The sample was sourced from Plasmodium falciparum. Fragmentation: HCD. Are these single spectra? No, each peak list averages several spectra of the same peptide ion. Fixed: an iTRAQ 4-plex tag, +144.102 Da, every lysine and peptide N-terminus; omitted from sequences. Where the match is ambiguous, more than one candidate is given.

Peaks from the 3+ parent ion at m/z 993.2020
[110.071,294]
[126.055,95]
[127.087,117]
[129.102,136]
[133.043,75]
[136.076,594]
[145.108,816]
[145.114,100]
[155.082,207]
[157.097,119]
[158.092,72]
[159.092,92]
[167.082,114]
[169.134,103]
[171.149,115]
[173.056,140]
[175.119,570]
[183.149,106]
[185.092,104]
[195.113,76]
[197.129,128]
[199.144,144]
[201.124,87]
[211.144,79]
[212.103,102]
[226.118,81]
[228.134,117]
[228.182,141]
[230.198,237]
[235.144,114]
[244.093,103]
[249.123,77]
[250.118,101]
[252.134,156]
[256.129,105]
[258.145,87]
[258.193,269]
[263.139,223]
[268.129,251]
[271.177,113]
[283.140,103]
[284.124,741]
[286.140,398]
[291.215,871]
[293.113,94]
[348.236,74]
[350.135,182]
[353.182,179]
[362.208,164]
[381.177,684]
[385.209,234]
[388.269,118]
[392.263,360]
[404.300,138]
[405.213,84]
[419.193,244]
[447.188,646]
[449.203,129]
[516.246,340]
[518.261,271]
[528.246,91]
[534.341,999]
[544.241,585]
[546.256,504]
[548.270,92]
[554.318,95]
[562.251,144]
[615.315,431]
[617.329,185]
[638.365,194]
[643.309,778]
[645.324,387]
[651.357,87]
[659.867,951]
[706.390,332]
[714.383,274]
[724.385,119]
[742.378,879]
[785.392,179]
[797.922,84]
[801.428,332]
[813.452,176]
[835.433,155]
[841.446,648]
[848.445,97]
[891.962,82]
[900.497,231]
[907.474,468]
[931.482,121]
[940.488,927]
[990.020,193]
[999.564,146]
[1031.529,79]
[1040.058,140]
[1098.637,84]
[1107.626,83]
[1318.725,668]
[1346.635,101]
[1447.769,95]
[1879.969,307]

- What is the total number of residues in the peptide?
  It contains 24 residues.

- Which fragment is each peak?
  136.076: Y immonium; 145.108: intact tag; 158.092: y1-17; 175.119: y1; 230.198: a1; 252.134: int PPG; 258.193: b1; 268.129: int PST-18; 271.177: y2-17; 284.124: int PGE; 286.140: int PST; 350.135: int GEY; 362.208: int YVV; 381.177: int PPGE; 385.209: int VPST; 419.193: int GDFV; 447.188: int PGEY; 449.203: int GEYV; 534.341: y4; 544.241: int PPGEY; 546.256: int PGEYV; 554.318: y8^2+; 562.251: int PSTFE; 638.365: b5; 643.309: int PPGEYV; 645.324: int PGEYVV; 651.357: y10-17^2+; 659.867: y10^2+; 706.390: y6; 724.385: y11^2+; 785.392: int PNKEGD; 797.922: y12^2+; 801.428: b6; 835.433: y7; 848.445: y13^2+; 891.962: y14^2+; 900.497: b7; 907.474: y23^3+; 931.482: y15-18^2+; 940.488: y15^2+; 990.020: y16^2+; 999.564: b8; 1098.637: b9; 1107.626: y8; 1318.725: y10; 1447.769: y11; 1879.969: y15

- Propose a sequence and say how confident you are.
  * LPPGEYVVVPSTFEPNKEGDFVLR (0.99)